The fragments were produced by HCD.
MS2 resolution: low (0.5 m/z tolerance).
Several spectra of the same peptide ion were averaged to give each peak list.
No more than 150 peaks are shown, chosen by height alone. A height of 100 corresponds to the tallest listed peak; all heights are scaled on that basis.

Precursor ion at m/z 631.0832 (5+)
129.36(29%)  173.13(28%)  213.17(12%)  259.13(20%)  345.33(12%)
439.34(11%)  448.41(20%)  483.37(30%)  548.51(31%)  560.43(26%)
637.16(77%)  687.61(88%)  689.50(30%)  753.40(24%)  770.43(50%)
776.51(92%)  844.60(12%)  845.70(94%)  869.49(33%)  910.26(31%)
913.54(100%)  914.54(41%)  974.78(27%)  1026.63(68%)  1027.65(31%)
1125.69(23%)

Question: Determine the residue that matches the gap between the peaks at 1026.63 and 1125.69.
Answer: Between the peaks lies a gap of 99.06, matching valine (V), for which the residue mass is 99.07.

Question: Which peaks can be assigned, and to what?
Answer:
y4: 560.43
y5: 689.50
y5++: 345.33
y6: 776.51
y7: 913.54
y8: 1026.63
y9: 1125.69
y10++: 637.16
y11++: 687.61
y14++: 845.70
y15++: 910.26
y16++: 974.78
b2: 173.13
b8: 770.43
b9: 869.49
b8-NH3: 753.40
y7 13C: 914.54
y8 13C: 1027.65

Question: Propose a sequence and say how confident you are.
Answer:
1) DGSSHQGTVTSM(+15.99)EENSDTFVLHSEQERK | 0.99

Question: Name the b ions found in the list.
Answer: b2, b8 and b9.